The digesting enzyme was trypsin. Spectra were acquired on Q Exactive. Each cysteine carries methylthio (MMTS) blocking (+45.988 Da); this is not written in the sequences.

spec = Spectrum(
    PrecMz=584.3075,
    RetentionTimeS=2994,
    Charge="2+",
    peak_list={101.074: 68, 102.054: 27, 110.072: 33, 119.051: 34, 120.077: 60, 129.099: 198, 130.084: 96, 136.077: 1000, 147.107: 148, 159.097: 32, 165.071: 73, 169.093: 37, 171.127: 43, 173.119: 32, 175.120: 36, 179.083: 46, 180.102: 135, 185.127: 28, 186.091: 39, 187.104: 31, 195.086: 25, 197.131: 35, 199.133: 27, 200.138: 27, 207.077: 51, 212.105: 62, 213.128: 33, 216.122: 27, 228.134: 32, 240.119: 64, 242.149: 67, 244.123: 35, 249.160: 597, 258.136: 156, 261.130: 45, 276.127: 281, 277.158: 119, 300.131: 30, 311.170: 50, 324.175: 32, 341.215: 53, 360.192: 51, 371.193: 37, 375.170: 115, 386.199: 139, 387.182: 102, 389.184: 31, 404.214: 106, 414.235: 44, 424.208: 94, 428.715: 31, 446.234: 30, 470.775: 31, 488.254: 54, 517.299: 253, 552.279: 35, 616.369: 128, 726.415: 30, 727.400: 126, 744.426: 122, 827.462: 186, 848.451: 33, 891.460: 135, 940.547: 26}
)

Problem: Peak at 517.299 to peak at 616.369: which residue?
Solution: Peak-to-peak difference 99.070; matches valine (V), residue mass 99.068.

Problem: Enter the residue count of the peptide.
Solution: It contains 9 residues.

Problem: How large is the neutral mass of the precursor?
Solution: Using (m/z − 1.00728) × 2, the mass is 1166.600 Da.

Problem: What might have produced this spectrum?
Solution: {"YLM[Oxidation]QVLQEK": "confident"}

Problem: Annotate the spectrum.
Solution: Y immonium = 136.077, a2 = 249.160, y4 = 517.299, y7-CH4SO = 827.462, y7 = 891.460, y5 = 616.369, y6-NH3 = 727.400, y6 = 744.426, b2 = 277.158, int M[Oxidation]QV = 375.170, y3 = 404.214, int LQ = 242.149, b4-CH4SO = 488.254, b3-CH4SO = 360.192, y7-CH4SO++ = 414.235, int LQE = 371.193, int QV = 228.134, int LM[Oxidation]Q = 389.184, y7++ = 446.234, y6-H2O = 726.415, int QV-CO = 200.138, E immonium = 102.054, y8-CH4SO = 940.547

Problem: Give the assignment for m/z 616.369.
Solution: That peak, m/z 616.369, is y5: the last 5 residues (VLQEK), charge 1+.

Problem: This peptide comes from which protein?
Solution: Patatin group A-3 (Q2MY58), residues 130 to 138; it is shared, with other genes numbering 15.

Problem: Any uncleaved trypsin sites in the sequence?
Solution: Missed cleavages: none.